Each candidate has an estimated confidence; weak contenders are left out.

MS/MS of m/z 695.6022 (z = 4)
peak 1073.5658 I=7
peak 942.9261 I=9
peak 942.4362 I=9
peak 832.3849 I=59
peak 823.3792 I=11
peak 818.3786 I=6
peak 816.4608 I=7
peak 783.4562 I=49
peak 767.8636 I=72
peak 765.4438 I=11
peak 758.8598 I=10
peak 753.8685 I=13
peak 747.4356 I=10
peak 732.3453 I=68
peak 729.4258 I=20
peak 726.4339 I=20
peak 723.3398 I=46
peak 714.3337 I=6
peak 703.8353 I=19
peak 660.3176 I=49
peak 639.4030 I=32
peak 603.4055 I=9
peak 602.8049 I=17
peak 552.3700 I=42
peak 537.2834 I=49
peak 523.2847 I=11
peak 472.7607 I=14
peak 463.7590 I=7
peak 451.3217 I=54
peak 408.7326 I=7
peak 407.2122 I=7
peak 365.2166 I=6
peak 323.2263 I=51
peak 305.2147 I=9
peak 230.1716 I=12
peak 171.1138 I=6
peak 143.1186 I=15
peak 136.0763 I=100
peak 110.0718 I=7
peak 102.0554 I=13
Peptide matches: {"[+304.2071]-VSTHSQEMDSGAEYGIGSSTK[+304.2071]": 0.99}
Mods: a TMTpro tag on the N-terminus and a TMTpro tag on K21
Molecular formula: C104[13C]14H189N27[15N]4O43S
Calculated mass: 2778.3627 Da
Precursor mass error: +6.1 ppm
Intensity explained: 86%
Backbone bonds with an ion: 16 of 20
Species: Mus musculus
Measured neutral mass: 2778.380 Da
Residues the ladder does not order: V1-H4, Y14-G15
Identified fragments: 451.32: y1 | 552.37: y2 | 639.40: y3 | 726.43: y4 | 783.46: y5 | 729.43: b4 | 365.22: b4(2+) | 816.46: b5 | 408.73: b5(2+) | 472.76: b6(2+) | 1073.57: b7 | 537.28: b7(2+) | 602.80: b8(2+) | 660.32: b9(2+) | 703.84: b10(2+) | 732.35: b11(2+) | 767.86: b12(2+) | 832.38: b13(2+) | 942.44: b15(2+) | 765.44: y5-H2O | 463.76: b6-H2O(2+) | 723.34: b11-H2O(2+) | 758.86: b12-H2O(2+) | 823.38: b13-H2O(2+) | 143.12: int(GI-CO) | 171.11: int(GI) | 102.06: E immonium | 110.07: H immonium | 136.08: Y immonium | 305.21: tag ion

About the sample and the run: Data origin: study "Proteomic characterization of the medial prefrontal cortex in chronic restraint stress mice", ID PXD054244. This one is from Mus musculus. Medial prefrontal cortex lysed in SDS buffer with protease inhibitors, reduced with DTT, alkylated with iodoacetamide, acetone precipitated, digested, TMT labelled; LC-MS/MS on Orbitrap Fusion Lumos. Sample details: material: medial prefrontal cortex. Protease: trypsin. Acquisition was done on Orbitrap Fusion Lumos.